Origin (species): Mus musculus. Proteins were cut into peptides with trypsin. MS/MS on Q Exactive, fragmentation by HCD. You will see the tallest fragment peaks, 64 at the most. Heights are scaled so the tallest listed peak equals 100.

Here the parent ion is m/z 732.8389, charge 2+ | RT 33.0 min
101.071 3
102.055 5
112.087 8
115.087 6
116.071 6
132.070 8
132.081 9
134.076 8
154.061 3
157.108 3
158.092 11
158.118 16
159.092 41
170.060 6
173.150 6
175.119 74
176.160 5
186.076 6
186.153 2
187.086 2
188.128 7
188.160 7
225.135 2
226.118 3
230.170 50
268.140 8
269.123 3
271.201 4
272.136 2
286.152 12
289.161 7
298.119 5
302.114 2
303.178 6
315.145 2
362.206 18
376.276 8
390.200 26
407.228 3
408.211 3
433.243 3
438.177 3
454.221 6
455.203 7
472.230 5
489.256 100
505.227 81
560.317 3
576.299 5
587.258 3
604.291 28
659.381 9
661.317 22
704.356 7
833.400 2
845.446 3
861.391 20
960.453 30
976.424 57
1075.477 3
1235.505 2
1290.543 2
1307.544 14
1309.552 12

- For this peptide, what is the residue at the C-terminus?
  Arginine (R).

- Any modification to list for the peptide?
  Yes. Present: a TMT 6/10/11-plex tag on the N-terminus, carbamidomethylation on C1 and deamidation on N7.

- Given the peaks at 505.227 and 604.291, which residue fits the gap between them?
  The difference is 99.064, which corresponds to valine (V), residue mass 99.068.

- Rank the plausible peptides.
  1. (tmt)-C(cam)DVGAEN(deam)WQR 0.99

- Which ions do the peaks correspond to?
  y1 (175.119), y2 (303.178), y3 (489.256), y8 (960.453), y9 (1075.477), b1 (390.200), b2 (505.227), b3 (604.291), b4 (661.317), b6 (861.391), b7 (976.424), y1-18 (157.108), y1-17 (158.092), y2-17 (286.152), y3-17 (472.230), y4-17 (587.258), a1 (362.206), a3 (576.299), a6 (833.400), int. N(deam)W (302.114), int. WQ (315.145), Q immonium (101.071), E immonium (102.055), R-17 immonium (112.087), W immonium (159.092), cleaved tag (230.170)

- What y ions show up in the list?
  y1, y2, y3, y8 and y9.

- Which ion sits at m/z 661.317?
  You are looking at b4 at m/z 661.317, which corresponds to the first 4 residues (CDVG), charge 1+.